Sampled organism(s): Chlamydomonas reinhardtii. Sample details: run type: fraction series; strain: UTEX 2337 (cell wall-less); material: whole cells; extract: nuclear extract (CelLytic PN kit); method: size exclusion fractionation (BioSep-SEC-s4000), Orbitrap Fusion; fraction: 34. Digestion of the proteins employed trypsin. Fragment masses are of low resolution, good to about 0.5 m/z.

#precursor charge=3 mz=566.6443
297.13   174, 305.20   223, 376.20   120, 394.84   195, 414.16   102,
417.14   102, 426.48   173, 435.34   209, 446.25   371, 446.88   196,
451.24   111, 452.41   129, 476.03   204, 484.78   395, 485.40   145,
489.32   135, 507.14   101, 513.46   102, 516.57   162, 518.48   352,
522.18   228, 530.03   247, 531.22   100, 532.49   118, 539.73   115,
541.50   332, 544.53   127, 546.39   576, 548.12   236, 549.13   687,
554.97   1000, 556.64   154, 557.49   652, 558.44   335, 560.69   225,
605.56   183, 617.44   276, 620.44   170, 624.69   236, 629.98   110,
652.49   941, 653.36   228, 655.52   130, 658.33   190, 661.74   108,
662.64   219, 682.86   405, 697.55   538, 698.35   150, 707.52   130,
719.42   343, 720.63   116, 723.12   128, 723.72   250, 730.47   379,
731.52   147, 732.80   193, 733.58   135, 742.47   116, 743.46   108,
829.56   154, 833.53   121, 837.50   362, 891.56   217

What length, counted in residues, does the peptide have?
Its length is 17 residues.

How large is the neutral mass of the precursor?
It comes to 1696.911 Da, via (m/z − 1.00728) × 3.

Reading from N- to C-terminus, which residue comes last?
That is lysine (K).

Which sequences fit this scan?
QGRNPSTGAVLQIAASK (confidence 0.99)

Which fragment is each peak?
m/z 305.20: y3
m/z 376.20: y4
m/z 489.32: y5
m/z 617.44: y6
m/z 730.47: y7
m/z 829.56: y8
m/z 530.03: y11 2+
m/z 435.34: b9 2+
m/z 484.78: b10 2+
m/z 541.50: b11 2+
m/z 605.56: b12 2+
m/z 697.55: b14 2+
m/z 731.52: y7 13C